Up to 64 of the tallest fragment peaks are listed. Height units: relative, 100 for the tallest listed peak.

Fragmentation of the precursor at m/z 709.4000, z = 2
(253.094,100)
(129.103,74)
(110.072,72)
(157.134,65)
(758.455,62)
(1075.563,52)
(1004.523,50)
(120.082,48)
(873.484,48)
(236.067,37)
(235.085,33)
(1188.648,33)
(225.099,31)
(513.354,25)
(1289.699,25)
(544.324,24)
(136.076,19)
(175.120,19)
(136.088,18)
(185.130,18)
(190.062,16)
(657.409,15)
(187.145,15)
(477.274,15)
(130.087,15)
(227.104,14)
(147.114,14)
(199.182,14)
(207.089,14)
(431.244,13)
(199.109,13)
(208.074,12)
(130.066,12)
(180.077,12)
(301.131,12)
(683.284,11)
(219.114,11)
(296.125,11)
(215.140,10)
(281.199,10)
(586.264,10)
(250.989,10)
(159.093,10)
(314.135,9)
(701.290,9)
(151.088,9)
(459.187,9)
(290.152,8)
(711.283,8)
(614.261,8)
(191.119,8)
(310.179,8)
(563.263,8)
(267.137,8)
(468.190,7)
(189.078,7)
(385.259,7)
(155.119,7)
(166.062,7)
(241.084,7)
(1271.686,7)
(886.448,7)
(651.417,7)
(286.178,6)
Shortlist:
  KTLAMDTILANAR (99%)
Molecular formula: C60H108N18O19S
Calculated monoisotopic mass: 1416.7759 Da
Explained intensity: 26%
Cleavages seen: 9 of 12
Protein match: Glucosamine-6-phosphate deaminase 1 (GNPDA1, P46926)
Residues: 160-172
Residues the ladder does not order: L9-A12
Marked peaks: {"175.120": "y1", "286.178": "internal TLA", "544.324": "y5", "657.409": "y6", "758.455": "y7", "873.484": "y8", "1004.523": "y9", "1075.563": "y10", "1188.648": "y11", "1271.686": "y12-H2O", "1289.699": "y12"}

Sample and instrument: The origin of the sample is Homo sapiens. Fragmentation = HCD.